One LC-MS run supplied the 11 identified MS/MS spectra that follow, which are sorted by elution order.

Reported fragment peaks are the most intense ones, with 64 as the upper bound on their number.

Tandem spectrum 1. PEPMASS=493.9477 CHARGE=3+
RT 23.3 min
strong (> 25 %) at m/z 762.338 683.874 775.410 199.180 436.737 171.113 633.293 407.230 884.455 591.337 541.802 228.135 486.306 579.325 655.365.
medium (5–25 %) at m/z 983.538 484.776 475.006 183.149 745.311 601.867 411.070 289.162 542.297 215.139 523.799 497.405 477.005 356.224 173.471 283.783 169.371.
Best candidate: LGGAVVVSSHSPNKK, probability 0.99
Monoisotopic mass: 1478.8205 Da; Explained intensity: 34%
Fragment annotation: 171.113 = b2, 228.135 = b3, 486.306 = y4, 541.802 = y10++, 591.337 = y11++, 655.365 = y13++, 683.874 = y14++, 884.455 = y8, 983.538 = y9

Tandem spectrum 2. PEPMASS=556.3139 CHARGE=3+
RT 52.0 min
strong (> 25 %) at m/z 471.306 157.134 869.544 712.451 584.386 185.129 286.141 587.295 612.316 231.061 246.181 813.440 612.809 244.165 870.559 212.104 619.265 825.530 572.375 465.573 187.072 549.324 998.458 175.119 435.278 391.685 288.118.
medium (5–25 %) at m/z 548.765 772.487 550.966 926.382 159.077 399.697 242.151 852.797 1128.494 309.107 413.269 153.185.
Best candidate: KGYTHPNPTVGAVVVK, probability 0.90
Monoisotopic mass: 1665.9202 Da; Explained intensity: 23%
Fragment annotation: 246.181 = y2, 399.697 = b7++, 435.278 = y9++, 572.375 = y6, 587.295 = b5, 612.316 = b12++, 772.487 = y8, 869.544 = y9

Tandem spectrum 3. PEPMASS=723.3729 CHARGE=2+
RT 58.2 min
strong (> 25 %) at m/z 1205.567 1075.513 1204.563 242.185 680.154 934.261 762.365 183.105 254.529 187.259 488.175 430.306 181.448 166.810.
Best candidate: LKEALEEEDLEK, probability 0.90
Monoisotopic mass: 1444.7297 Da; Explained intensity: 51%
Fragment annotation: 242.185 = b2, 762.365 = y6, 1075.513 = y9, 1204.563 = y10, 1205.567 = y10 M+1

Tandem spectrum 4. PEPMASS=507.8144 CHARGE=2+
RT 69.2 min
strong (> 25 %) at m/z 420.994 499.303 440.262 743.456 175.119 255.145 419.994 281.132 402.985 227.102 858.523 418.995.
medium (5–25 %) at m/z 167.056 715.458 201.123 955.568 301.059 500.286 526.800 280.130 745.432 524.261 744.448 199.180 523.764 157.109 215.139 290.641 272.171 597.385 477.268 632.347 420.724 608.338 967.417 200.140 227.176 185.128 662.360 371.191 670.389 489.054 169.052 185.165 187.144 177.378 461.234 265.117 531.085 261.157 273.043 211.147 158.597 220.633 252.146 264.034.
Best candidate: RLIVGGFPR, probability 0.99
Monoisotopic mass: 1013.6134 Da; Explained intensity: 28%
Fragment annotation: 157.109 = y1-H2O, 175.119 = y1, 255.145 = y2-NH3, 272.171 = y2, 499.303 = p-NH3++, 632.347 = y6, 715.458 = a7, 743.456 = b7, 745.432 = y7, 858.523 = y8

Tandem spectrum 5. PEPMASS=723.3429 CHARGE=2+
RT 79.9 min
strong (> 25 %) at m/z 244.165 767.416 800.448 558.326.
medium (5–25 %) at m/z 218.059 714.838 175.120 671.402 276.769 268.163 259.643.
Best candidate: GC[+57.0215]QNWEISQVPK, probability 0.85
Monoisotopic mass: 1444.6769 Da; Explained intensity: 65%
Fragment annotation: 218.059 = b2, 244.165 = y2, 558.326 = y5, 671.402 = y6, 714.838 = p-NH3++, 800.448 = y7

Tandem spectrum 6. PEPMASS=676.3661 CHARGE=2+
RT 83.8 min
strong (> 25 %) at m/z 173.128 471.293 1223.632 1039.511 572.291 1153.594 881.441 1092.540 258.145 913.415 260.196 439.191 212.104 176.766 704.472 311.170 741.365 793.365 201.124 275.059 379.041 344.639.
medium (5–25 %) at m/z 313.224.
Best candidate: KALEEFYPNLK, probability 0.90
Monoisotopic mass: 1350.7184 Da; Explained intensity: 38%
Fragment annotation: 260.196 = y2, 313.224 = b3, 471.293 = y4, 881.441 = b7, 1039.511 = y8, 1092.540 = b9, 1223.632 = y10

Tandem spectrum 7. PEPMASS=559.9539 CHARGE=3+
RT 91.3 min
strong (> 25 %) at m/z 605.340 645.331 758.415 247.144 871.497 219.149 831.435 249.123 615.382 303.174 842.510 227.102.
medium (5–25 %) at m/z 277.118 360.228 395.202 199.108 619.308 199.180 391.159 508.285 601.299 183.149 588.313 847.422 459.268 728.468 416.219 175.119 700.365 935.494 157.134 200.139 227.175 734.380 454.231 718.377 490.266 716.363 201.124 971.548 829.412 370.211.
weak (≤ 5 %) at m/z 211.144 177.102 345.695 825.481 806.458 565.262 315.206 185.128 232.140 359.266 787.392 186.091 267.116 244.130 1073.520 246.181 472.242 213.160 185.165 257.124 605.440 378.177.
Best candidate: EVKDFVEPEPIYGR, probability 0.99
Monoisotopic mass: 1676.8410 Da; Explained intensity: 33%
Fragment annotation: 175.119 = y1, 201.124 = a2, 232.140 = y2, 303.174 = y5++, 378.177 = y3-NH3, 395.202 = y3, 416.219 = y7++, 454.231 = b4-H2O, 472.242 = b4, 490.266 = int(VKDF), 508.285 = y4, 588.313 = y5-NH3, 601.299 = b5-H2O, 605.340 = y5, 619.308 = b5, 700.365 = b6-H2O, 716.363 = y6-H2O, 718.377 = b6, 734.380 = y6, 829.412 = b7-H2O, 831.435 = y7, 847.422 = b7, 1073.520 = b9
Probably mixed in: FENIGAQLVK (2+, m/z 559.81): 246.181 = y2, 277.118 = b2, 359.266 = y3, 391.159 = b3, 615.382 = y6, 728.468 = y7, 842.510 = y8, 971.548 = y9

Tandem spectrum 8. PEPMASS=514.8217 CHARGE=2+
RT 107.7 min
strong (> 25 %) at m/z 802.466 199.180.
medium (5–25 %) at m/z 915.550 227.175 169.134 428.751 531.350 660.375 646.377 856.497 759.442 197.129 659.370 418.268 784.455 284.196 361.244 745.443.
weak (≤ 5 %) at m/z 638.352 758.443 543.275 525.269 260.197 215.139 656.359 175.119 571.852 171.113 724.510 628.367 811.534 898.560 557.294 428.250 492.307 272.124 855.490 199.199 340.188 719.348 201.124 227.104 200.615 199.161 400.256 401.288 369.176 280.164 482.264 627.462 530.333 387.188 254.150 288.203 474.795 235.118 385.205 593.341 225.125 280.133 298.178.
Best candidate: IIGVDLGTLK, probability 0.99
Monoisotopic mass: 1027.6277 Da; Explained intensity: 65%
Fragment annotation: 197.129 = int(TL-H2O), 199.180 = a2, 215.139 = int(TL), 227.175 = b2, 260.197 = y2, 272.124 = int(GVD), 284.196 = b3, 361.244 = y3, 385.205 = int(IGVD), 387.188 = int(DLGT), 400.256 = y4-H2O, 418.268 = y4, 531.350 = y5, 628.367 = y6-H2O, 646.377 = y6, 745.443 = y7, 784.455 = y8-H2O, 802.466 = y8, 915.550 = y9
Probably mixed in: GLPVEEILR (2+, m/z 513.30): 171.113 = b2, 175.119 = y1, 288.203 = y2, 401.288 = y3, 530.333 = y4, 659.370 = y5, 758.443 = y6, 855.490 = y7

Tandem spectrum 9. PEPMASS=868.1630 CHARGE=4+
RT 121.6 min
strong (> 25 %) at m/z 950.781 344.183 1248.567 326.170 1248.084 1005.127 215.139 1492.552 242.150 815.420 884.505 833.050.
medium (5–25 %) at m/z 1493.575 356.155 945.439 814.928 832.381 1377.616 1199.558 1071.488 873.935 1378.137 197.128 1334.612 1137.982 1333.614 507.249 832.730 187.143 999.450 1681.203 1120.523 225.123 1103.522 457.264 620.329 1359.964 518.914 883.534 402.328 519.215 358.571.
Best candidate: ITEIYPSGNPSAYSQDERDSTAFNIHTAWAK, probability 0.90
Monoisotopic mass: 3468.6222 Da; Explained intensity: 51%
Fragment annotation: 187.143 = a2, 197.128 = b2-H2O, 215.139 = b2, 326.170 = b3-H2O, 344.183 = b3, 356.155 = int(PSGN), 457.264 = b4, 507.249 = int(TEIY), 620.329 = b5, 832.381 = y22+++, 873.935 = y15++, 950.781 = y26+++, 1005.127 = y27+++, 1120.523 = y19++, 1199.558 = y21++, 1248.084 = y22++, 1333.614 = y24++

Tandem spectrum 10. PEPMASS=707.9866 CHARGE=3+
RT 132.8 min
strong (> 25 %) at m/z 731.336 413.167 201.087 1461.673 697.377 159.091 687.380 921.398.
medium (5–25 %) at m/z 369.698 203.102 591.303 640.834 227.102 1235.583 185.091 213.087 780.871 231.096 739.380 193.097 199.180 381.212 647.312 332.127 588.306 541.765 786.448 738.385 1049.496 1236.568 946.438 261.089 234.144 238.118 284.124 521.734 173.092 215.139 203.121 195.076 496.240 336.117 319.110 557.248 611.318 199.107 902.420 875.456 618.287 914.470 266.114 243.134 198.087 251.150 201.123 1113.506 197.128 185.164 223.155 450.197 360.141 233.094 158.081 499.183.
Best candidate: ETAEMVPEWKDYFDFSK, probability 0.99
Monoisotopic mass: 2120.9401 Da; Explained intensity: 41%
Fragment annotation: 159.091 = immonium W, 203.102 = a2, 213.087 = b2-H2O, 231.096 = b2, 234.144 = y2, 284.124 = b3-H2O, 332.127 = int(AEM), 381.212 = y3, 413.167 = b4-H2O, 496.240 = y4, 618.287 = y9++, 731.336 = y11++, 780.871 = y12++, 921.398 = y7, 946.438 = y15++, 1049.496 = y8, 1235.583 = y9, 1461.673 = y11
Probably mixed in: DRVFEPGLSM[+15.9949]WVVADNIR (3+, m/z 707.36): 588.306 = y5, 647.312 = b5, 687.380 = y6, 786.448 = y7, 914.470 = b8

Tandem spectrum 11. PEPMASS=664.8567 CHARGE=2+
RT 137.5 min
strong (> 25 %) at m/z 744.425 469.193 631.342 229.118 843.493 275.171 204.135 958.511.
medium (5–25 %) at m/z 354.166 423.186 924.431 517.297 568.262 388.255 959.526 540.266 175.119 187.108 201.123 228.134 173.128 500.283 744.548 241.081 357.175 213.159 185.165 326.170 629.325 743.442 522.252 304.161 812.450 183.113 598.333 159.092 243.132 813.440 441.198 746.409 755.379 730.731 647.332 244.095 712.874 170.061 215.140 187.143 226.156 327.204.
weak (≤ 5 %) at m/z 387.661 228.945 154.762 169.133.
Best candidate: QELDVLNEIAGK, probability 0.99
Monoisotopic mass: 1327.6983 Da; Explained intensity: 70%
Fragment annotation: 185.165 = int(VL-CO), 187.108 = y2-NH3, 201.123 = int(LD-CO), 204.135 = y2, 213.159 = int(VL), 215.140 = int(EL-CO), 228.134 = int(LN), 229.118 = int(LD), 241.081 = b2-NH3, 243.132 = int(EL), 275.171 = y3, 327.204 = int(VLN), 354.166 = b3-NH3, 357.175 = int(LNE), 388.255 = y4, 469.193 = b4-NH3, 517.297 = y5, 568.262 = b5-NH3, 631.342 = y6, 744.425 = y7, 843.493 = y8, 924.431 = b8-NH3, 958.511 = y9

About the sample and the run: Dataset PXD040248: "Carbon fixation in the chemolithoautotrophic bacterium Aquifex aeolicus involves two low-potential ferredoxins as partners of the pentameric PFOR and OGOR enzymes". Sample: Aquifex aeolicus. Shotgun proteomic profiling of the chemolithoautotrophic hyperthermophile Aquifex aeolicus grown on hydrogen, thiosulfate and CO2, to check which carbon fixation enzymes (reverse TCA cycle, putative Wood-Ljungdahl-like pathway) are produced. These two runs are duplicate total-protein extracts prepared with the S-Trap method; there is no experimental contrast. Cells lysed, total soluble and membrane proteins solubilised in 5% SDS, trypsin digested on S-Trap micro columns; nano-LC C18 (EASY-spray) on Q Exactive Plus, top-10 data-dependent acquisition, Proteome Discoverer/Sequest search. Enzymatic digestion was performed using trypsin. The spectra were recorded with HCD fragmentation.